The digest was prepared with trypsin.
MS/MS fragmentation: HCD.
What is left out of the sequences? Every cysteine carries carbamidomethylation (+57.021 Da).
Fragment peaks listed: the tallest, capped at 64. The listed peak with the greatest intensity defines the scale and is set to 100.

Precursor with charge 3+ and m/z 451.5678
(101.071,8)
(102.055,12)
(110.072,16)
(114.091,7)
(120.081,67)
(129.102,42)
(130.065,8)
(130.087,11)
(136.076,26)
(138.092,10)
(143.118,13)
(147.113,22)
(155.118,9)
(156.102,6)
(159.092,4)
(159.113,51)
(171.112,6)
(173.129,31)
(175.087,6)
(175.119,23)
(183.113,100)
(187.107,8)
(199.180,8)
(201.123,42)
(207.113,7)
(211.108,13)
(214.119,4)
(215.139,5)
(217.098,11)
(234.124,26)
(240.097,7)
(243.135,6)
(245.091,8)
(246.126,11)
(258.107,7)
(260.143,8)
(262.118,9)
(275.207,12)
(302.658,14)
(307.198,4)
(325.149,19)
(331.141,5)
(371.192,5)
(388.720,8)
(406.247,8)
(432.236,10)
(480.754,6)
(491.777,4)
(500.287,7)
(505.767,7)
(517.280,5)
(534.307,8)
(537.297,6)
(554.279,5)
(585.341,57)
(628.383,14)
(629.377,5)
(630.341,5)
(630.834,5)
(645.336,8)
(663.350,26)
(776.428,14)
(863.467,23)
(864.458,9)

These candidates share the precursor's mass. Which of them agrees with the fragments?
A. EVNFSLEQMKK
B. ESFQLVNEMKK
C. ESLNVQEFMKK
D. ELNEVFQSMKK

Pick A, EVNFSLEQMKK. Series b and y, matched ions: 10 for A, 3 for B, 3 for C and 4 for D.

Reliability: 99%
Ions assigned:
120.081: Imm-F
201.123: a2
129.102: y1-18
663.350: y5
863.467: y7
147.113: y1
325.149: b3-18
776.428: y6
211.108: b2-18
275.207: y2
102.055: a1
130.087: y1-17
432.236: y7(2+)
645.336: y5-18
101.071: Imm-Q
406.247: y3
388.720: y6(2+)
534.307: y4
505.767: y8(2+)
517.280: y4-17
554.279: y9-17(2+)
371.192: int. LEQ